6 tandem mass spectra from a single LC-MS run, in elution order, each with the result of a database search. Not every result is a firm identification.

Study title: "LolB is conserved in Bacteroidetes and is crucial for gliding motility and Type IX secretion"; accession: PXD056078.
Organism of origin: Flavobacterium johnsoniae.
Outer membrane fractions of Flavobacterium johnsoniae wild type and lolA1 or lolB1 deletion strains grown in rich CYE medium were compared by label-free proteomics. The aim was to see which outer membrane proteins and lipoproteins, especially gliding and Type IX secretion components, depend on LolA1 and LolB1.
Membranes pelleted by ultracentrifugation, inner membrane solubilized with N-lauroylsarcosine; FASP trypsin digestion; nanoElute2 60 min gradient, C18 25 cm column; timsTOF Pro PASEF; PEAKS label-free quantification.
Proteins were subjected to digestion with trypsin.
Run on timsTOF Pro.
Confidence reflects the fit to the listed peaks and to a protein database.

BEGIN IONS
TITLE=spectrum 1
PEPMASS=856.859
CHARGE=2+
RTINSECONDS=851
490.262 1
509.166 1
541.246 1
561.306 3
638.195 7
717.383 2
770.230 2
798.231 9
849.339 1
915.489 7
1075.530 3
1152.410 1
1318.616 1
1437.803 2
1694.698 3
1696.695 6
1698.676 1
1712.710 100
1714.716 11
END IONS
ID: C(cam)HN(-nh3)NEC(cam)PTGVATQNK
Probability correct: 60%
Alternative assignments: C(cam)HNN(-nh3)EC(cam)PTGVATQNK, 10%
Interpreted peaks under the best match: 1712.71 is prec; 798.23 is b6; 915.49 is y9; 638.20 is b5; 561.31 is y5; 1075.53 is y10; 717.38 is y7; 770.23 is a6; 1152.41 is b10; 509.17 is b4; 490.26 is y4; 1318.62 is y12

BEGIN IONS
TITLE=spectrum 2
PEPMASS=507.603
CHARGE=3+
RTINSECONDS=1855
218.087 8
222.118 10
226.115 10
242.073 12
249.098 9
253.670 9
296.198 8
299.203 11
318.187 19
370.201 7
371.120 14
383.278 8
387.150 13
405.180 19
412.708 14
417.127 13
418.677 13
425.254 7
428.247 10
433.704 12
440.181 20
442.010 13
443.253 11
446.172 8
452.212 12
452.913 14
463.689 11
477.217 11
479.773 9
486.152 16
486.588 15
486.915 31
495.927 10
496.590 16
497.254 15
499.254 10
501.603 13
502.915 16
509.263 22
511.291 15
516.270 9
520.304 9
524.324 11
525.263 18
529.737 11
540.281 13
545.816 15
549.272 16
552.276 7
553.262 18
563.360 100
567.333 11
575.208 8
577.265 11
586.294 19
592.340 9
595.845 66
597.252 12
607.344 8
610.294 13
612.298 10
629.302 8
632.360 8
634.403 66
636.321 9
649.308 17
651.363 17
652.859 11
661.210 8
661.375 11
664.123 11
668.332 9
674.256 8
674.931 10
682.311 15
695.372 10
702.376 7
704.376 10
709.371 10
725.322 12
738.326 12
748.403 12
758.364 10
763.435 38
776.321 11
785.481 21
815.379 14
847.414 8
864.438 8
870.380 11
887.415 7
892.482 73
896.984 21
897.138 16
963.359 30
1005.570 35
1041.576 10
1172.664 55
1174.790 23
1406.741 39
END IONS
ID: NSEGKLEEAGLFVK
Probability correct: 75%
Interpreted peaks: 563.36 is y5; 892.48 is y8; 595.85 is y11++; 634.40 is y6; 1172.66 is y11-H2O; 1406.74 is y13; 763.44 is y7; 1005.57 is y9; 651.36 is y12-H2O++; 371.12 is b4-NH3; 387.15 is internal EEAG; 501.60 is prec-H2O+++; 567.33 is y10++; 870.38 is b8-NH3; 758.36 is b7; 612.30 is b6-NH3; 695.37 is y13-NH3++; 253.67 is y4++; 629.30 is b12-H2O++; 887.42 is b8

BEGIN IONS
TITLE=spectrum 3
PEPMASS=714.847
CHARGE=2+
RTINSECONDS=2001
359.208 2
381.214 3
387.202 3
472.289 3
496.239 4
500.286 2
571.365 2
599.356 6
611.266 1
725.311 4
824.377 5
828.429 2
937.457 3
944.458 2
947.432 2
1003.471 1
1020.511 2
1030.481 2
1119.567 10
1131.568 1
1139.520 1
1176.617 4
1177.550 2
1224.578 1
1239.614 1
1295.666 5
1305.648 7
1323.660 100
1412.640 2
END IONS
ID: (cam)-FGVMLVNDDSFK
Probability correct: 25%
Alternative assignments: FGVM(cam)LVNDDSFK, 15%
Interpreted peaks under the best match: 824.38 is y7; 725.31 is y6; 496.24 is y4; 381.21 is y3; 937.46 is y8; 1030.48 is b9-H2O; 1224.58 is y11; 611.27 is y5

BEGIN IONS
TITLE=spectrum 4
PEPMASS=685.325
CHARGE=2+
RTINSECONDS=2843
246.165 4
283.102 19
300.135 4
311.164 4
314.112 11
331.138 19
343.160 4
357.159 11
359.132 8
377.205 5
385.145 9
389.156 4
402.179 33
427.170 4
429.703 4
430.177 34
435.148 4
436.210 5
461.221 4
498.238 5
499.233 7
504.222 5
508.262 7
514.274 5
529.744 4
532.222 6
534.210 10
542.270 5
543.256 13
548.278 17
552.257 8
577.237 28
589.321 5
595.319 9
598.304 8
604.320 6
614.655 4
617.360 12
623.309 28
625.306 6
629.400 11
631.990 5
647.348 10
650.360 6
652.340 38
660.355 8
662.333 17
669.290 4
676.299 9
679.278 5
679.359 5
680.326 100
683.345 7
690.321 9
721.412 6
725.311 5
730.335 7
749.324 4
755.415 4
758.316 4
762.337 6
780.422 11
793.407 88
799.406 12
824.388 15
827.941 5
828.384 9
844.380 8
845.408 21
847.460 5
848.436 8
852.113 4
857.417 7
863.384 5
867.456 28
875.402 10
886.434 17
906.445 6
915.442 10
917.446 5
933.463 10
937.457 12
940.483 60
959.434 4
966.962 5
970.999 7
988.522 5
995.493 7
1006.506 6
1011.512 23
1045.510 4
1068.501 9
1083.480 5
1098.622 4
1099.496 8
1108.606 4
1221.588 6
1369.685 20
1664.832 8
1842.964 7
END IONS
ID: FD(-h2o)GGAFLGDFDVK
Probability correct: 35%
Interpreted peaks: 680.33 is y6; 793.41 is y7; 940.48 is y8; 430.18 is b5; 402.18 is a5; 577.24 is b6; 623.31 is y5; 1011.51 is y9; 331.14 is a4; 283.10 is internal D(-h2o)GGA; 690.32 is b7; 359.13 is b4; 435.15 is internal GDFD

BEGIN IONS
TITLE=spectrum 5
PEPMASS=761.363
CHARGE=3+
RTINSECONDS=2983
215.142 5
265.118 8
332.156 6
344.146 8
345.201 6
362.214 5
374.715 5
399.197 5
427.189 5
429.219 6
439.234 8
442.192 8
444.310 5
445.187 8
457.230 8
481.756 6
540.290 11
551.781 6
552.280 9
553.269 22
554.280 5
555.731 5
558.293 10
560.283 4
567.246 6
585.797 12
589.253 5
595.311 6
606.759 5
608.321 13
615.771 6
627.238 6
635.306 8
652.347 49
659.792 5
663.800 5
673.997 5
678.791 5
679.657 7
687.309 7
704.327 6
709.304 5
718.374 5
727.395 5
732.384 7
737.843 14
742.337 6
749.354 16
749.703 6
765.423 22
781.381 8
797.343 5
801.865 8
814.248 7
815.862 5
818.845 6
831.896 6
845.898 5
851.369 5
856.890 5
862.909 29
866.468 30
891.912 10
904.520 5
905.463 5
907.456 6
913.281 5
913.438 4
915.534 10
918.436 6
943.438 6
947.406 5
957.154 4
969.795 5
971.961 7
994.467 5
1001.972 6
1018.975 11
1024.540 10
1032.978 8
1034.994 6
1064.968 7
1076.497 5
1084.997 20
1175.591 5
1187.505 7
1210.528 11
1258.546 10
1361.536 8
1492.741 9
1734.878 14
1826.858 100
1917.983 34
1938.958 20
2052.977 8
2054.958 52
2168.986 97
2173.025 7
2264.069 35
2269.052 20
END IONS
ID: IDDLTYSIDEAGTTIVNTYR, carrying a sodium ion in place of a proton (+21.982 Da) at an undetermined site
Probability correct: 90%
Interpreted peaks: 1826.86 is b17-NH3; 2168.99 is y19; 652.35 is y5; 866.47 is y7; 862.91 is y15++; 553.27 is y4; 765.42 is y6; 1938.96 is y17; 1085.00 is y19++; 1018.98 is y18-NH3++; 1024.54 is y9; 1258.55 is b11; 457.23 is b4; 781.38 is y14++; 265.12 is internal TY; 344.15 is b3; 439.23 is y3; 635.31 is y5-NH3; 1187.51 is b10; 1076.50 is y19-NH3++; 913.44 is y16++

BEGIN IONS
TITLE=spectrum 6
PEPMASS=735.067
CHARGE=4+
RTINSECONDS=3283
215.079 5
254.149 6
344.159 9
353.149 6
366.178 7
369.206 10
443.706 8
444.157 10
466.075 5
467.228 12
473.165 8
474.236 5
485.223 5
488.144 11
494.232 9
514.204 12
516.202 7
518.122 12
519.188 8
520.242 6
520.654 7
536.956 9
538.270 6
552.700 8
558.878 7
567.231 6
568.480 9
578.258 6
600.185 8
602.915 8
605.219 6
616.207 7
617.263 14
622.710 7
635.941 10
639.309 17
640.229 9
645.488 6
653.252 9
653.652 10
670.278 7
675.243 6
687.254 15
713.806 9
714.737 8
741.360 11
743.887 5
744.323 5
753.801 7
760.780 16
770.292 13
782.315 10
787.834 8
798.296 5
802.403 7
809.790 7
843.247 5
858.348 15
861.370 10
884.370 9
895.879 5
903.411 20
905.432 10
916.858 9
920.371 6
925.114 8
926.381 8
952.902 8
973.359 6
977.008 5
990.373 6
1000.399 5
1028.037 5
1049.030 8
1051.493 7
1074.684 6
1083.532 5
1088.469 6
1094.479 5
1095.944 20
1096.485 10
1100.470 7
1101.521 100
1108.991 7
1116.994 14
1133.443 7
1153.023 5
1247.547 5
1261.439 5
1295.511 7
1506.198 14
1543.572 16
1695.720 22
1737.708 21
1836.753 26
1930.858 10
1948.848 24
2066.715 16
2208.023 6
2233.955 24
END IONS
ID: AQMNC(cam)VPGM(ox)VTEFAFVPTYTTAEYR with a calcium ion in place of two protons (+37.947 Da) (unlocalised)
Probability correct: 30%
Alternative assignments: AQMNC(cam)VP(ox)GMVTEFAFVPTYTTAEYR with a calcium ion in place of two protons (+37.947 Da); the site is not settled, 10%
Interpreted peaks under the best match: 1101.52 is y9; 1836.75 is b16; 2233.96 is y19; 1737.71 is b15; 903.41 is y7; 639.31 is y5; 858.35 is b8; 687.25 is b6-NH3; 467.23 is y3; 494.23 is y8-NH3++; 443.71 is y7-NH3++; 1108.99 is y19-NH3++; 538.27 is y4; 520.24 is y4-H2O; 605.22 is b5; 254.15 is internal VPG; 1083.53 is y9-H2O